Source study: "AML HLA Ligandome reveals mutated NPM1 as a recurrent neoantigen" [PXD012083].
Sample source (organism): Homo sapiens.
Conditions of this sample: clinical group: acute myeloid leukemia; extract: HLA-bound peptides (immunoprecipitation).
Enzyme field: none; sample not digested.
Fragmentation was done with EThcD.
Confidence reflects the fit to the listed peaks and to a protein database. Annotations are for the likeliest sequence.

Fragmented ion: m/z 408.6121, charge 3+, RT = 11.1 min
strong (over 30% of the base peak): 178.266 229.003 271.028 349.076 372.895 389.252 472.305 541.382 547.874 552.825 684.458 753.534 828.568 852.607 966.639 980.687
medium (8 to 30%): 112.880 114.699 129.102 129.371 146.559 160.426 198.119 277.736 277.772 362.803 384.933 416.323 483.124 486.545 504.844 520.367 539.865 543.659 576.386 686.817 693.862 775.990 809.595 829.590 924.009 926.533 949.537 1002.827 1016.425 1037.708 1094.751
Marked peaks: 389.252 = y4 | 828.568 = y8 | 384.933 = y11+++ | 472.305 = z5 | 684.458 = z7 | 520.367 = z10++ | 541.382 = c5 | 753.534 = c7 | 852.607 = c8 | 980.687 = c9 | 1037.708 = c10 | 1094.751 = c11 | 547.874 = c11++ | 129.102 = y1-H2O
Match: APVKKLVVKGGK [0.99]
Elemental formula: C57H106N16O13 | Theoretical neutral mass: 1222.8125 Da | Error: +1.6 ppm | Intensity explained: 44% | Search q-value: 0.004 | Observed mass: 1222.814 Da | Order not fixed by the main ion series: V3-K4, L6-V7